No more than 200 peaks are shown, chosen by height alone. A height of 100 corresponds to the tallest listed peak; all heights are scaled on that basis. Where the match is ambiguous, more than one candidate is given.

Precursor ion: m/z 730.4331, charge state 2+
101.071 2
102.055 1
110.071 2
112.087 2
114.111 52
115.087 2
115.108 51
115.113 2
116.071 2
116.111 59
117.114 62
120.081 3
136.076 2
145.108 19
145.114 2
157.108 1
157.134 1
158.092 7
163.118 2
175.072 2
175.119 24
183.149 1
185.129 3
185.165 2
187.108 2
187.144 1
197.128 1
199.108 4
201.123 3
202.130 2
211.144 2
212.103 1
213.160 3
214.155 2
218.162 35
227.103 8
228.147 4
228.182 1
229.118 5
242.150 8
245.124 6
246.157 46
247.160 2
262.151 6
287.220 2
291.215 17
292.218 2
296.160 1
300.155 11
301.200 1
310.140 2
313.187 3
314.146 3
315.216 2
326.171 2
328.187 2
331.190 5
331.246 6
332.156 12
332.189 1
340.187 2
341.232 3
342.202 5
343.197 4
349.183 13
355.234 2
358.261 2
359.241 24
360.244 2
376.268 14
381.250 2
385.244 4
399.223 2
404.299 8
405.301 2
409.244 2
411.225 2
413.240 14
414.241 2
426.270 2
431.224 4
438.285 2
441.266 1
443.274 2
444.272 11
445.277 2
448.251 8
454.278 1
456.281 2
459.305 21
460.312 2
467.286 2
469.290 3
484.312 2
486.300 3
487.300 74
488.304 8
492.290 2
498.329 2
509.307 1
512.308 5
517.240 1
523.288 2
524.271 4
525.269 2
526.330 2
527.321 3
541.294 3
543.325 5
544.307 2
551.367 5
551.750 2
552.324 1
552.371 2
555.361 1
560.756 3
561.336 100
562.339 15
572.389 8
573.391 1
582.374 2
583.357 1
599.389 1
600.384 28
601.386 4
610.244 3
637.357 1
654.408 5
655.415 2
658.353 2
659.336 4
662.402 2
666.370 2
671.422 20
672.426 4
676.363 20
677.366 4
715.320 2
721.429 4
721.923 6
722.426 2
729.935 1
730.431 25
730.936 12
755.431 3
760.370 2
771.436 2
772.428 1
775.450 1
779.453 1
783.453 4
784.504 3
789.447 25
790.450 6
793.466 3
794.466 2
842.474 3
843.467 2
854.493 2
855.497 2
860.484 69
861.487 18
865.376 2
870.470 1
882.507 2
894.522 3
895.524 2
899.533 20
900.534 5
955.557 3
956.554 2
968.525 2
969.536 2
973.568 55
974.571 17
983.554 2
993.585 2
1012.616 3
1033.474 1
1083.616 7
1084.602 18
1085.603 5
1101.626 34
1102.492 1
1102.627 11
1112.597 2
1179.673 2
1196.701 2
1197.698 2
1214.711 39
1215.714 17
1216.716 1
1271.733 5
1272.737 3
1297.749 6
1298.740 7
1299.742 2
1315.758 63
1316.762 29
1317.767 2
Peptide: [iTRAQ4plex]-TLQLALDLVSSR
ID confidence: confident
PTMs: an iTRAQ 4-plex tag on the N-terminus; Chemical formula: C61[13C]3H114N17[15N]O20; Calculated monoisotopic mass: 1458.8528 Da; Error: -0.8 ppm; Matched intensity: 77%; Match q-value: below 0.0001; Taxon: Mus musculus; Observed mass: 1458.852 Da; Stretches of unproven order: none
Ions assigned: 101.071 is imm. Q, 112.087 is imm. R-17, 114.111 is tag reporter, 115.108 is tag reporter, 115.113 is tag reporter, 116.111 is tag reporter, 117.114 is tag reporter, 145.108 is tag ion, 157.108 is y1-18, 157.134 is internal LA-28, 158.092 is y1-17, 175.072 is internal SS, 175.119 is y1, 185.129 is internal LA, 185.165 is internal LV-28, 187.108 is internal VS, 201.123 is internal LD-28, 213.160 is internal LV, 214.155 is internal LQ-28, 218.162 is a1, 229.118 is internal LD, 242.150 is internal LQ, 245.124 is y2-17, 246.157 is b1, 247.160 is b1 13C, 262.151 is y2, 300.155 is internal ALD, 313.187 is internal QLA, 328.187 is internal DLV, 331.246 is a2, 332.156 is y3-17, 341.232 is b2-18, 342.202 is internal LDL, 349.183 is y3, 355.234 is internal LQL, 359.241 is b2, 360.244 is b2 13C, 413.240 is internal LALD, 414.241 is internal LALD 13C, 426.270 is internal LQLA, 431.224 is y4-17, 448.251 is y4, 459.305 is a3, 460.312 is a3 13C, 469.290 is b3-18, 487.300 is b3, 488.304 is b3 13C, 543.325 is y5-18, 544.307 is y5-17, 561.336 is y5, 562.339 is y5 13C, 572.389 is a4, 573.391 is a4 13C, 582.374 is b4-18, 583.357 is b4-17, 600.384 is b4, 601.386 is b4 13C, 658.353 is y6-18, 659.336 is y6-17, 671.422 is b5, 672.426 is b5 13C, 676.363 is y6, 677.366 is y6 13C, 721.429 is parent-18^2, 721.923 is parent-17^2, 722.426 is parent-17^2 13C, 730.431 is parent^2, 730.936 is parent^2 13C, 771.436 is y7-18, 784.504 is b6, 789.447 is y7, 790.450 is y7 13C, 842.474 is y8-18, 860.484 is y8, 861.487 is y8 13C, 882.507 is b7-17, 899.533 is b7, 900.534 is b7 13C, 955.557 is y9-18, 956.554 is y9-18 13C, 973.568 is y9, 974.571 is y9 13C, 1012.616 is b8, 1083.616 is y10-18, 1084.602 is y10-17, 1085.603 is y10-17 13C, 1101.626 is y10, 1102.627 is y10 13C, 1196.701 is y11-18, 1197.698 is y11-18 13C, 1214.711 is y11, 1215.714 is y11 13C, 1216.716 is y11 13C2

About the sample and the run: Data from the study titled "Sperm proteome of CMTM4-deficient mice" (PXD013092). The sample comes from Mus musculus. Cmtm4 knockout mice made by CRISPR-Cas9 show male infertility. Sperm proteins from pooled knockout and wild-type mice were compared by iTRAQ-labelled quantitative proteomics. Recorded for this sample: material: sperm; itraq mix: Cmtm4 knockout and wild type. The proteins were cleaved with trypsin. Acquisition instrument: Q Exactive.